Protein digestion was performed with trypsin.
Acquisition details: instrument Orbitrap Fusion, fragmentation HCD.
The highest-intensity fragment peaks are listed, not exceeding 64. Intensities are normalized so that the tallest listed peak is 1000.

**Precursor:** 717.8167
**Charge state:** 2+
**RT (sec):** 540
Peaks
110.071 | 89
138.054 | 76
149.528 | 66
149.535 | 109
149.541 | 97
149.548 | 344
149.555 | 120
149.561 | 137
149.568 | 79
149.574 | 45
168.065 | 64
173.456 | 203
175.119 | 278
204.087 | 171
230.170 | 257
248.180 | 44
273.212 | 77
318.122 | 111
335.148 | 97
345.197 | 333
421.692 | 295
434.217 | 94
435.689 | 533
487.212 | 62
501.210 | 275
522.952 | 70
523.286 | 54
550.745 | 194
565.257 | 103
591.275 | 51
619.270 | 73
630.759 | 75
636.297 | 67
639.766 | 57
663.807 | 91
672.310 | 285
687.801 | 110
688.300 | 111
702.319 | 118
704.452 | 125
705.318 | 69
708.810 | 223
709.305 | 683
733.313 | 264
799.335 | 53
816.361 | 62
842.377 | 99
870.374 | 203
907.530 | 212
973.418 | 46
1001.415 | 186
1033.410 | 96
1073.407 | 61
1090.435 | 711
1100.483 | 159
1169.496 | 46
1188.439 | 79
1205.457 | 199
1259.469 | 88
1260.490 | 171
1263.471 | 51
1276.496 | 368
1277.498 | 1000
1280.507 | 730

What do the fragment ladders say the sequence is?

Precursor neutral mass is 1433.619 Da (m/z 717.8167, charge state 2+).

Reading from the C-terminal end, the y series starts at water plus a proton (19.018):
y1 175.119: +156.101 = R
y2 335.148: +160.029 = C(+57.02)
y3 434.217: +99.069 = V
y4 565.257: +131.040 = M
y5 702.319: +137.062 = H
y6 816.361: +114.042 = N
y8 1033.410: +217.049 = a gap, perhaps C(+57.02) + G
y9 1090.435: +57.025 = G
From the final y ion to the whole peptide (MH+): 344.19 = D with the terminal +229.16

The b series goes from the N-terminus, and its starting value is a proton (1.007):
b1 345.197: +344.190 = D with the terminal +229.16
b? 619.270: +274.073 = a gap, perhaps C(+57.02) + N
b? 733.313: +114.043 = N
b? 870.374: +137.061 = H
b? 1001.415: +131.041 = M
b? 1100.483: +99.068 = V
From the last b ion up to MH+ less water: 316.13 = a gap, perhaps C(+57.02) + R

Together the steps give (+229.16)-DG<217.049>NHMVC(+57.02)R, with each open stretch written as its mass.

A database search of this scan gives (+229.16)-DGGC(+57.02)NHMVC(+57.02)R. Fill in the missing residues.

- GC(+57.02): calculated 217.052, observed 217.049
Whole peptide: calculated 1433.617 Da, measured 1433.619.

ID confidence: confident, 99%
Fragment assignments: 110.071 [immonium H]; 175.119 [y1]; 230.170 [tag ion]; 318.122 [y2-NH3]; 335.148 [y2]; 345.197 [b1]; 434.217 [y3]; 435.689 [b6^2]; 501.210 [b7^2]; 550.745 [b8^2]; 565.257 [y4]; 591.275 [a4]; 619.270 [b4]; 630.759 [b9^2]; 702.319 [y5]; 705.318 [a5]; 708.810 [precursor-H2O^2]; 709.305 [precursor-NH3^2]; 733.313 [b5]; 799.335 [y6-NH3]; 816.361 [y6]; 842.377 [a6]; 870.374 [b6]; 973.418 [a7]; 1001.415 [b7]; 1033.410 [y8]; 1073.407 [y9-NH3]; 1090.435 [y9]; 1100.483 [b8]